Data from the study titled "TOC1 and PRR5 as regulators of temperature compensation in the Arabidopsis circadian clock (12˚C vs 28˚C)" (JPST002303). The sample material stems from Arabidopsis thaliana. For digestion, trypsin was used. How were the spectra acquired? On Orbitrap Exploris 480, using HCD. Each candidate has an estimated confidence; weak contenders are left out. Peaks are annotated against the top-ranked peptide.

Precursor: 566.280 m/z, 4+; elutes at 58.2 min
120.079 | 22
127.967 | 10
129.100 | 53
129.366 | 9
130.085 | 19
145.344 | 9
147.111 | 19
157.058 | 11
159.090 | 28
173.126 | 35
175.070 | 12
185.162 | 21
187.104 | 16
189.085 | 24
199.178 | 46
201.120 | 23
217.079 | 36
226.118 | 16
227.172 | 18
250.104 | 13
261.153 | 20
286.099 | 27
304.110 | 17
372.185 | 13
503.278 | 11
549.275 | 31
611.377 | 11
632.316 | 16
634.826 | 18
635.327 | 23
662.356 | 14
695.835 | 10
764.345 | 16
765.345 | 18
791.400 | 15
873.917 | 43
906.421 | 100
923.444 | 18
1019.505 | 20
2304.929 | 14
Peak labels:
147.111	y_1 +K
261.153	y_2 +N
503.278	y_4 +LE
632.316	y_5 +E
873.917	y_14²⁺
923.444	y_15²⁺ +V
201.120	b_2 +LS
129.100	y_1-H2O
130.085	y_1-NH3
372.185	y_3-H2O
173.126	a_2
286.099	SSE-H2O internal
304.110	SSE internal
159.090	imm(W)
Candidate: LSSEVGWNHYDTIKELENK
ID confidence: fairly high, 90%
Modifications: none | Molecular formula: C100H152N26O34 | Share of listed intensity explained: 38% | Backbone bonds with an ion: 7 of 18 | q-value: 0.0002 | Protein: Large ribosomal subunit protein uL13z (RPL13AA, Q9SFU1) | Position in protein: 146-164 | Species: Arabidopsis thaliana | Order not shown by the fragments: L1-S2, S3-E4, G6-K14, L16-E17